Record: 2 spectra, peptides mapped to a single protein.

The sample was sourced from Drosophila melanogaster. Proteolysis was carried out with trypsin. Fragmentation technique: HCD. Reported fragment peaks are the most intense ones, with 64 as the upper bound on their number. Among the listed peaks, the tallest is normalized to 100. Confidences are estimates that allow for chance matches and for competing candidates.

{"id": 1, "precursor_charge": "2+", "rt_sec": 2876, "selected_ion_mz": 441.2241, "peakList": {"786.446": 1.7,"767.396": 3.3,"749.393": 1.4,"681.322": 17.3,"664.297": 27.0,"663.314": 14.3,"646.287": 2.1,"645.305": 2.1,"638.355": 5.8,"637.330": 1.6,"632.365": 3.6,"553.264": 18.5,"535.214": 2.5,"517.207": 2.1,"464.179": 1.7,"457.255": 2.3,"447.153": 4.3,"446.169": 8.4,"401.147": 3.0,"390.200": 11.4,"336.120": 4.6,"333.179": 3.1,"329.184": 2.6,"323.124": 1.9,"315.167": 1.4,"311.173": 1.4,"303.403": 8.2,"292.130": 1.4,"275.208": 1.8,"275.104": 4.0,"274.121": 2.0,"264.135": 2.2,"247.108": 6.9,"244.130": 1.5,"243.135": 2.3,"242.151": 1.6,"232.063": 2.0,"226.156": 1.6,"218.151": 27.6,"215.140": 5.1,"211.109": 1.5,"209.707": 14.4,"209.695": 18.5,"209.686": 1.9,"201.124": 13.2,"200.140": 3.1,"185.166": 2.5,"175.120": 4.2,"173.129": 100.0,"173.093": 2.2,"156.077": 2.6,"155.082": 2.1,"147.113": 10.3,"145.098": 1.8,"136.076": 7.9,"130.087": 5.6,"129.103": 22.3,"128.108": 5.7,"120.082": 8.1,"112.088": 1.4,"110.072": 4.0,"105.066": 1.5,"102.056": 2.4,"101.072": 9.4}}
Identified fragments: 147.113 = y(1) +K, 218.151 = y(2) +A, 333.179 = y(3) +D, 390.200 = y(4) +G, 553.264 = y(5) +Y, 681.322 = y(6) +Q, 201.124 = b(2) +SI, 329.184 = b(3) +Q, 664.297 = b(6) +YGD, 129.103 = y(1)-H2O, 130.087 = y(1)-NH3, 200.140 = y(2)-H2O, 315.167 = y(3)-H2O, 663.314 = y(6)-H2O, 311.173 = b(3)-H2O, 646.287 = b(6)-H2O, 173.129 = a(2), 242.151 = IQ internal, 264.135 = QY-CO internal, 292.130 = QY internal, 336.120 = YGD internal, 464.179 = QYGD internal, 101.072 = imm Q, 136.076 = imm Y
Proposed peptide: SIQYGDAK (almost certain)

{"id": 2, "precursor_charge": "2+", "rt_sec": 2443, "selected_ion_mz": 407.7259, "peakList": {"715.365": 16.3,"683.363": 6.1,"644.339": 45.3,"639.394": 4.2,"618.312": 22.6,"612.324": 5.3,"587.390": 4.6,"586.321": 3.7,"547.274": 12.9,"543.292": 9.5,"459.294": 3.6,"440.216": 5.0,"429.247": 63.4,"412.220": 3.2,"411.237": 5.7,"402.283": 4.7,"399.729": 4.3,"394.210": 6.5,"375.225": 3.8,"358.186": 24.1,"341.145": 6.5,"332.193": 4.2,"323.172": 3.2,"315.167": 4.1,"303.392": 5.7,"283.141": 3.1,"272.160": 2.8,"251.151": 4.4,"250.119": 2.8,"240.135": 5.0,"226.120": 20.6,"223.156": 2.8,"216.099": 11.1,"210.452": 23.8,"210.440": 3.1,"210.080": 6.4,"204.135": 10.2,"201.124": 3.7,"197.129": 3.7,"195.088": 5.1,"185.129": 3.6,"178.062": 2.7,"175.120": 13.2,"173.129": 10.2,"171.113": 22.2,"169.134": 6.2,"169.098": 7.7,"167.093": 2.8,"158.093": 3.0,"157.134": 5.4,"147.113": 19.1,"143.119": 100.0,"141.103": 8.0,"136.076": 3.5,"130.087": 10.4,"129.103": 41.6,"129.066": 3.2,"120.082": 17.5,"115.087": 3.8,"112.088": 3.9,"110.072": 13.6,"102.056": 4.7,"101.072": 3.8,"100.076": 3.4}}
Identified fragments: 147.113 = y(1) +K, 204.135 = y(2) +G, 332.193 = y(3) +Q, 429.247 = y(4) +P, 543.292 = y(5) +N, 644.339 = y(6) +T, 171.113 = b(2) +GI, 272.160 = b(3) +T, 129.103 = y(1)-H2O, 130.087 = y(1)-NH3, 315.167 = y(3)-NH3, 411.237 = y(4)-H2O, 412.220 = y(4)-NH3, 143.119 = a(2), 216.099 = TN internal, 226.120 = PQ internal, 283.141 = PQG internal, 101.072 = imm Q
Proposed peptide: GITNPQGK (almost certain)

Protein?
Phosphoenolpyruvate carboxykinase [GTP] (Pepck2, Q7JXB5).

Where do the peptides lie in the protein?
SIQYGDAK (30-37), GITNPQGK (287-294).

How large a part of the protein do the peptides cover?
The sequence coverage is 16 of 638 residues, equal to 3%.